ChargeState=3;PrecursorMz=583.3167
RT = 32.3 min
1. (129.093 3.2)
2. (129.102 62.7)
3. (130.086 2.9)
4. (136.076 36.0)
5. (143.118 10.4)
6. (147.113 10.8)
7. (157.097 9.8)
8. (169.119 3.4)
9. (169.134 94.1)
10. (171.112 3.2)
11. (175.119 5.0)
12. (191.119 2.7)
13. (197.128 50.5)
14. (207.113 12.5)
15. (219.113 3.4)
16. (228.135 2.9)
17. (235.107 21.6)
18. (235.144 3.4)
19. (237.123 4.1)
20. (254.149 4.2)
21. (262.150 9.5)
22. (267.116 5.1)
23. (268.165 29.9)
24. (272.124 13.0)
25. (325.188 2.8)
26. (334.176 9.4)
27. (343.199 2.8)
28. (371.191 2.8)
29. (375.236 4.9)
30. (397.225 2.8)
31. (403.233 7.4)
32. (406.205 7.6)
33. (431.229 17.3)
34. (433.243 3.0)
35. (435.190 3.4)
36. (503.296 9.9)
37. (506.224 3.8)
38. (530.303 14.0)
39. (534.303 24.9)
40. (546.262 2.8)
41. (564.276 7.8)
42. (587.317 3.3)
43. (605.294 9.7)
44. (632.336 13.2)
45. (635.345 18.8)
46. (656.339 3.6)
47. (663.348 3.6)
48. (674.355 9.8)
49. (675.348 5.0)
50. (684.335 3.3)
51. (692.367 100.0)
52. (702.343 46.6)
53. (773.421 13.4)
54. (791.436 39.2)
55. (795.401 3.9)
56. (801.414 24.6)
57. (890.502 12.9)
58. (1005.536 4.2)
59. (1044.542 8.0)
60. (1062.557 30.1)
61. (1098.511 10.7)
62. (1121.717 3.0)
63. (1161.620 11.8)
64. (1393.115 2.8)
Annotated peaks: y(1) = 147.113 | y(5) = 534.303 | y(6) = 635.345 | y(7) = 692.367 | y(8) = 791.436 | y(9) = 890.502 | y(10) = 1005.536 | y(11) = 1062.557 | y(12) = 1161.620 | b(2) = 157.097 | b(3) = 254.149 | b(6) = 587.317 | b(17)++ = 801.414 | y(1)-NH3 = 130.086 | y(7)-H2O = 674.355 | y(7)-NH3 = 675.348 | y(8)-H2O = 773.421 | y(11)-H2O = 1044.542 | a(2) = 129.102 | internal VA-CO = 143.118 | internal VP-CO = 169.134 | internal VA = 171.112 | internal VP = 197.128 | internal AY-CO = 207.113 | internal AY = 235.107 | internal PVA = 268.165 | internal VGD = 272.124 | internal VAY = 334.176 | internal VGDV = 371.191 | internal PVAY = 431.229 | internal VAYV = 433.243 | internal YVGD = 435.190 | imm Y = 136.076
Best candidate: GVPVAYVGDVVGTGSSRK, very high, 99%
Modified residues: none; Formula: C76H126N22O25; Calculated mass: 1746.9264 Da; Intensity explained: 77%; Bonds covered: 11 of 17; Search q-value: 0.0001; Protein match: Aconitate hydratase B (acnB, P56418); Position in protein: 223-240; Order taken from the database: G1-V2, V4-Y6, G14-R17

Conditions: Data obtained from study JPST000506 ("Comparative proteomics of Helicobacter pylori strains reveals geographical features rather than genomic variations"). Recorded for this sample: organism: Helicobacter pylori. The digestion used trypsin.